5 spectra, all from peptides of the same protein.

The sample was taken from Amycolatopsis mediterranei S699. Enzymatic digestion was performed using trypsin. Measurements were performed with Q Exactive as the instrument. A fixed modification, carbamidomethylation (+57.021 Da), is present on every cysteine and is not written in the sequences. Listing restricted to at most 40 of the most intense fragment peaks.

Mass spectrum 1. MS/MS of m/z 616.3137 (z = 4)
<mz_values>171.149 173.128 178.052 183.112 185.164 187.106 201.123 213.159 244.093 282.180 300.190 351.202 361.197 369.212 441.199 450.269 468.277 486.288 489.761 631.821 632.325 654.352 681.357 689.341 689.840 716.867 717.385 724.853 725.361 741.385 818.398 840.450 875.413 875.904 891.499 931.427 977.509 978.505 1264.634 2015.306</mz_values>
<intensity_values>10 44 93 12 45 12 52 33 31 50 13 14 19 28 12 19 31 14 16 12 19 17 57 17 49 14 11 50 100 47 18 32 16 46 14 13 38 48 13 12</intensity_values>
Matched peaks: 654.352 (y5), 741.385 (y6), 840.450 (y7), 977.509 (y8), 631.821 (y11^2), 689.341 (y12^2), 724.853 (y13^2), 875.413 (y15^2), 201.123 (b2), 300.190 (b3), 486.288 (b5), 183.112 (b2-18), 282.180 (b3-18), 468.277 (b5-18), 173.128 (a2)
Rank 1: VTVVSVQDWADDAVHVSEQHLK (99%)

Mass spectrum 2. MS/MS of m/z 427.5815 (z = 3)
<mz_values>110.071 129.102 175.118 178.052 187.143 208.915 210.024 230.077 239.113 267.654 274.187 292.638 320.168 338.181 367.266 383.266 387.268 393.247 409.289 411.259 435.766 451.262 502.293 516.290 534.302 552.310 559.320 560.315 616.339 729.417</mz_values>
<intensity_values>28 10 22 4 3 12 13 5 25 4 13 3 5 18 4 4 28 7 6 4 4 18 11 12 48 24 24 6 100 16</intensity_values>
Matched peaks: 175.118 (y1), 274.187 (y2), 387.268 (y3), 502.293 (y4), 559.320 (y5), 616.339 (y6), 729.417 (y7), 239.113 (b2), 338.181 (b3), 451.262 (b4), 552.310 (b5), 320.168 (b3-18), 534.302 (b5-18), 267.654 (b5-18^2), 230.077 (internal GGD), 110.071 (immonium H)
Rank 1: HTVITLGGDLVR (99%)

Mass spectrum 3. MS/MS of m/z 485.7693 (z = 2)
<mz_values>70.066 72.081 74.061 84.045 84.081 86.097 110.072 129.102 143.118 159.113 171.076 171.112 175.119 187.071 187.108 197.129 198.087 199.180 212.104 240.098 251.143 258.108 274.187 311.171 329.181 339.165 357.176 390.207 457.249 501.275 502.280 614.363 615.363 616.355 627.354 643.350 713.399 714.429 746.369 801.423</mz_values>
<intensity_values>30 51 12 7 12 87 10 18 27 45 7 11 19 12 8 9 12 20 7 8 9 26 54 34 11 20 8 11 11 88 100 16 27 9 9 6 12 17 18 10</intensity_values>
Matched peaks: 175.119 (y1), 501.275 (y5), 251.143 (y5^2), 614.363 (y6), 187.071 (b2), 258.108 (b3), 357.176 (b4), 240.098 (b3-18), 339.165 (b4-18), 329.181 (a4), 143.118 (internal AV-28), 171.112 (internal AV), 70.066 (immonium P), 72.081 (immonium V), 84.045 (immonium E-18), 86.097 (immonium L/I)
Rank 1: EGAVIPAASR (99%)

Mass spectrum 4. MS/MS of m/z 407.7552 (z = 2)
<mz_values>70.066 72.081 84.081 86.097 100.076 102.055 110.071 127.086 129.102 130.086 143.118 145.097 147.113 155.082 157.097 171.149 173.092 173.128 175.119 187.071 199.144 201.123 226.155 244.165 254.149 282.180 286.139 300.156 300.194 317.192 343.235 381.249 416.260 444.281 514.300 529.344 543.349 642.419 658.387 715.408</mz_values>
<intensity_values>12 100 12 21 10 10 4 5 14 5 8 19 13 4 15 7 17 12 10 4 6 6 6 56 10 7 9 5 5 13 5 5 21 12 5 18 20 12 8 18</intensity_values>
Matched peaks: 147.113 (y1), 244.165 (y2), 343.235 (y3), 444.281 (y4), 543.349 (y5), 642.419 (y6), 173.092 (b2), 129.102 (y1-18), 130.086 (y1-17), 226.155 (y2-18), 155.082 (b2-18), 254.149 (b3-18), 145.097 (a2), 171.149 (internal VV-28), 173.128 (internal TV-28), 199.144 (internal VV), 201.123 (internal TV), 70.066 (immonium P), 72.081 (immonium V), 84.081 (immonium K-17)
Rank 1: ATVVTVPK (99%)
Probable co-eluting peptide: VGELVAAR, charge 2, m/z 407.74; its peaks: 157.097 (b2), 175.119 (y1), 286.139 (b3), 317.192 (y3), 416.260 (y4), 529.344 (y5), 658.387 (y6), 715.408 (y7)

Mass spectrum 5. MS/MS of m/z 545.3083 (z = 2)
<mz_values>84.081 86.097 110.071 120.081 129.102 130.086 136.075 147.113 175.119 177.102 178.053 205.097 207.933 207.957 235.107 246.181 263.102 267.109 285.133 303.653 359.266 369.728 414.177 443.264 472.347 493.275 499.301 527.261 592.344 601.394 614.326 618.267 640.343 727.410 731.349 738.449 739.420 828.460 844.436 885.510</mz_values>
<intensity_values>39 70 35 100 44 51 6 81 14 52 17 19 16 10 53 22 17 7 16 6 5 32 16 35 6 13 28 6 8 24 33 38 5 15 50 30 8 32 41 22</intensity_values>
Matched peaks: 147.113 (y1), 246.181 (y2), 359.266 (y3), 472.347 (y4), 601.394 (y5), 738.449 (y6), 369.728 (y6^2), 885.510 (y7), 443.264 (y7^2), 205.097 (b2), 618.267 (b5), 731.349 (b6), 844.436 (b7), 129.102 (y1-18), 130.086 (y1-17), 177.102 (a2), 267.109 (internal HE), 285.133 (internal FH), 414.177 (internal FHE), 493.275 (internal HEIL), 527.261 (internal FHEI), 84.081 (immonium K-17), 86.097 (immonium L/I), 110.071 (immonium H), 120.081 (immonium F)
Rank 1: GFFHEILVK (99%)
Probable co-eluting peptide: DFTLDNPIR, charge 2, m/z 545.78; its peaks: 175.119 (y1), 263.102 (b2), 499.301 (y4), 614.326 (y5), 727.410 (y6), 828.460 (y7)

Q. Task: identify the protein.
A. Fe-S cluster assembly protein SufD (RAM_14385, A0A9R0NVL4).

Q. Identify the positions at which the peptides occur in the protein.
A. EGAVIPAASR (14-23), ATVVTVPK (110-117), VTVVSVQDWADDAVHVSEQHLK (178-199), HTVITLGGDLVR (208-219), GFFHEILVK (359-367).

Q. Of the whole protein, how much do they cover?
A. 16%, that is 61 of 390 residues.